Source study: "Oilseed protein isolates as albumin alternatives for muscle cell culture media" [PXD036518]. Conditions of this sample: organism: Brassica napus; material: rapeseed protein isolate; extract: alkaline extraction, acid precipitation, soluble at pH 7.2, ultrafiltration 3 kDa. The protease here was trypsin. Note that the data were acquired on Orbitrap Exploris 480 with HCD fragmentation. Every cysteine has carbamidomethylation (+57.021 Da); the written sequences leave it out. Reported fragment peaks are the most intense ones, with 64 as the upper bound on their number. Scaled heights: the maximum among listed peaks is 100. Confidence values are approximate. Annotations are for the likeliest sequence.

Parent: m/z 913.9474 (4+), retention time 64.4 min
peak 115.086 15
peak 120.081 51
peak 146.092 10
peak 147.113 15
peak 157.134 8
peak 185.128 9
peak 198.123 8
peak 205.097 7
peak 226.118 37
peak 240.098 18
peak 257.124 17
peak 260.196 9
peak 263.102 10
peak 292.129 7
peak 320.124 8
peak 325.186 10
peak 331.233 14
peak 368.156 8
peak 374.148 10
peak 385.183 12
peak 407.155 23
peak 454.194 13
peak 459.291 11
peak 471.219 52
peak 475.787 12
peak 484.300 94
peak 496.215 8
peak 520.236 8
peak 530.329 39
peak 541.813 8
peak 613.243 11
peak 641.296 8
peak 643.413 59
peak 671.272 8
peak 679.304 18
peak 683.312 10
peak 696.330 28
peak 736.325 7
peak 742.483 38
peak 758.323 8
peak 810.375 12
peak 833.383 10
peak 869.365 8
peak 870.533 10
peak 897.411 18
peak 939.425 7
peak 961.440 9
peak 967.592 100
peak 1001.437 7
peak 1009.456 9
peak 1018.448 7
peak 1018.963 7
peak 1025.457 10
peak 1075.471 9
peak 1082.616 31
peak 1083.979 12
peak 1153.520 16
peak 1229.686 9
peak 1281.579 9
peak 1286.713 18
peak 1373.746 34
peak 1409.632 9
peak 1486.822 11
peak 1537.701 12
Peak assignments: 120.081: Imm-F, 147.113: y1, 157.134: a2, 185.128: b2, 198.123: internal PQ-CO, 205.097: internal GF, 226.118: internal PQ, 257.124: internal QQ, 260.196: y2, 263.102: internal FD, 292.129: internal SGF, 320.124: internal GFD, 325.186: internal PQV, 331.233: y3, 374.148: internal QNM, 385.183: internal QQQ, 407.155: internal SGFD, 454.194: b5-NH3, 459.291: y4, 471.219: b5, 475.787: y9-NH3++, 484.300: y9++, 530.329: y5, 541.813: y10++, 643.413: y6, 679.304: b7-NH3, 696.330: b7, 736.325: b8-NH3, 742.483: y7, 810.375: b9, 870.533: y8, 897.411: b10, 967.592: y9, 1025.457: b11, 1082.616: y10, 1153.520: b12, 1229.686: y11, 1281.579: b13, 1286.713: y12, 1373.746: y13, 1409.632: b14, 1486.822: y14, 1537.701: b15
First choice: LAGNN(+0.98)PQGGSQQQQQQQQNMLSGFDPQVLAQALK [weak] or LAGN(+0.98)NPQGGSQQQQQQQQNMLSGFDPQVLAQALK [weak]
Observed mass: 3651.760 Da